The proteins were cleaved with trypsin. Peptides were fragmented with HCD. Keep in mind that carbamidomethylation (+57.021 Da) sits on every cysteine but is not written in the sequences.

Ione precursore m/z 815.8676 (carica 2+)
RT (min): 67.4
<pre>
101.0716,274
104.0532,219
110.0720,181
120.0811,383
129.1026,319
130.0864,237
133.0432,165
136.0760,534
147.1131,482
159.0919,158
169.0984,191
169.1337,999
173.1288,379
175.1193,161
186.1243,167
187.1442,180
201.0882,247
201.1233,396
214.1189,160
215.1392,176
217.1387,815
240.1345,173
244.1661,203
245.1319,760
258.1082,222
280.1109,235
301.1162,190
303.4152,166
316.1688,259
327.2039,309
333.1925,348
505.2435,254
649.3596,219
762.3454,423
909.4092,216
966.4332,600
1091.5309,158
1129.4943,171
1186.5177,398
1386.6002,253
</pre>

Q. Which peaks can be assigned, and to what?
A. 104.0532 (imm. M) | 120.0811 (imm. F) | 129.1026 (y1-H2O+) | 130.0864 (y1-NH3+) | 136.0760 (imm. Y) | 147.1131 (y1+) | 159.0919 (imm. W) | 201.0882 (internal AE) | 217.1387 (a2+) | 245.1319 (b2+) | 258.1082 (internal AEG) | 316.1688 (b3+) | 333.1925 (y2+) | 505.2435 (y4+) | 762.3454 (y7+) | 909.4092 (y8+) | 966.4332 (y9+) | 1129.4943 (y10+) | 1186.5177 (y11+) | 1386.6002 (y13+)

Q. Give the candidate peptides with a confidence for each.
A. {"LMAEGYGFGAEGDWK": "secure, 99%"}

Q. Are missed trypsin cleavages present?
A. Missed sites: 0.

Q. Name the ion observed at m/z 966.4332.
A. The m/z 966.4332 peak is y9+, meaning the last 9 residues (GFGAEGDWK), charge 1+.